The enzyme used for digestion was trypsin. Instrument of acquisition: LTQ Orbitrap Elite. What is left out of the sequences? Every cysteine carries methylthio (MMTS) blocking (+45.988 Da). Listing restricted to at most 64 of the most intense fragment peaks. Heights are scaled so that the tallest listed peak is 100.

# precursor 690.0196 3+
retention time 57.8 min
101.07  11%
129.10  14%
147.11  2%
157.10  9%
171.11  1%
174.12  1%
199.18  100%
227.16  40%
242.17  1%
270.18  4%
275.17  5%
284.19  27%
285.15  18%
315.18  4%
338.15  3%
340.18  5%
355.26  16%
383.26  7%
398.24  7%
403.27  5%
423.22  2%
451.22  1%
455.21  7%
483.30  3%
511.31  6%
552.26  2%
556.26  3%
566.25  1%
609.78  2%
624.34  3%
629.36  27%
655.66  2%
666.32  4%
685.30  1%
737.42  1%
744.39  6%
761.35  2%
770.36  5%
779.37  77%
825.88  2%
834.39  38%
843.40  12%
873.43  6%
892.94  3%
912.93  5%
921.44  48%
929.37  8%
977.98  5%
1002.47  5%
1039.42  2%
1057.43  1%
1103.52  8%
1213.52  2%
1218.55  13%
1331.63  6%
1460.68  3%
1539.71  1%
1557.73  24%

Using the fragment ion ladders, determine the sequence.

A precursor at m/z 690.0196 with charge 3+ means a neutral mass of 2067.037 Da.

In the y series, reading runs from the C-terminus and begins at water plus a proton (19.018):
y1 147.11: +128.09 = K
y2 275.17: +128.06 = Q
y3 403.27: +128.10 = K
y5 629.36: +226.09 = a gap that could be E + P
y6 744.39: +115.03 = D
y7 873.43: +129.04 = E
y8 1002.47: +129.04 = E
y9 1103.52: +101.05 = T
y10 1218.55: +115.03 = D
y11 1331.63: +113.08 = L/I
y12 1460.68: +129.05 = E
y13 1557.73: +97.05 = P
The whole peptide (MH+) lies 510.31 above the last y ion, matching a gap, left open

Start at 1.007 (a proton) and follow the b series from the N-terminus:
b? 383.26: +382.25 = a gap, left open
b? 737.42: +354.16 = a gap, left open

The complement of y 1557.73 lies 128.06 from b 383.26: Q

That gives {382.25}QPELDTEED{226.09}KQK; these steps do not settle the rest. L stands for leucine or isoleucine, which have the same mass.

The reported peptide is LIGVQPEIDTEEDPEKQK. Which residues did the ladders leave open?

Gap 382.25 -> LIGV (382.258)
Gap 226.09 -> PE (226.095)
The peptide's calculated mass is 2067.037 Da.

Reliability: 0.99
Peak labels: 147.11 -> y1, 275.17 -> y2, 403.27 -> y3, 629.36 -> y5, 315.18 -> y5++, 744.39 -> y6, 873.43 -> y7, 1002.47 -> y8, 1103.52 -> y9, 552.26 -> y9++, 1218.55 -> y10, 609.78 -> y10++, 1331.63 -> y11, 666.32 -> y11++, 1460.68 -> y12, 1557.73 -> y13, 779.37 -> y13++, 843.40 -> y14++, 892.94 -> y15++, 921.44 -> y16++, 977.98 -> y17++, 383.26 -> b4, 737.42 -> b7, 129.10 -> y1-H2O, 1539.71 -> y13-H2O, 770.36 -> y13-H2O++, 834.39 -> y14-H2O++, 912.93 -> y16-NH3++, 199.18 -> a2, 157.10 -> int GV, 171.11 -> int IG, 270.18 -> int IGV, 285.15 -> int GVQ, 340.18 -> int PEI, 398.24 -> int IGVQ, 455.21 -> int PEID, 556.26 -> int PEIDT, 685.30 -> int PEIDTE, 101.07 -> Q immonium